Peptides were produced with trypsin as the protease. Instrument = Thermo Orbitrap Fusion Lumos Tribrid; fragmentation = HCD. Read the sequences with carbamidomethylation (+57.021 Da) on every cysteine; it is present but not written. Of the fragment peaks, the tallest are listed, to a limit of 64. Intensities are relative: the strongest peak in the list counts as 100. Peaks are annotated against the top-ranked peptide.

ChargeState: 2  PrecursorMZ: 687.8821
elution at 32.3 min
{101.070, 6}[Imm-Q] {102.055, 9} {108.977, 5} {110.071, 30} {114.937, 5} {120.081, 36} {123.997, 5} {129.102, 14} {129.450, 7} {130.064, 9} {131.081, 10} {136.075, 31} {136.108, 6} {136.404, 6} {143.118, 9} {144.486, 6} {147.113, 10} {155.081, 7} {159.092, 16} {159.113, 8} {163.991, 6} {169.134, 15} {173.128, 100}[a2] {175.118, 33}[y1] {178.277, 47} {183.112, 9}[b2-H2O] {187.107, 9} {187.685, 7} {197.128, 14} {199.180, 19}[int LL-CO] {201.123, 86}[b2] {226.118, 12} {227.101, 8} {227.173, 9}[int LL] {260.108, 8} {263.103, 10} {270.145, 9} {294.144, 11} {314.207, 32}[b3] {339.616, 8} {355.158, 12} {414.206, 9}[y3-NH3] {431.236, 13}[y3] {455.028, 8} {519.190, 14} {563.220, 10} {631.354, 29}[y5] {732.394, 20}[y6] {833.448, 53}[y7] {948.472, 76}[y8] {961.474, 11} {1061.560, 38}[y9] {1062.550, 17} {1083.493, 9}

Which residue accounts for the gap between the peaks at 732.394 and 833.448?
The residue mass of threonine (T) is 101.048, which matches the gap of 101.054.

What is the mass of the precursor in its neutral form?
1373.750 Da [(m/z − 1.00728) × 2].

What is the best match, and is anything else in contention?
SLLLDTTSLQQR
Match confidence: 99%

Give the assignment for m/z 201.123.
m/z 201.123 is assigned as b2, that is, the first 2 residues (SL), charge 1+.

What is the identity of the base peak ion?
m/z 173.128 = a2; the first 2 residues (SL), charge 1+, minus CO.

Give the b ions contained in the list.
b2 and b3.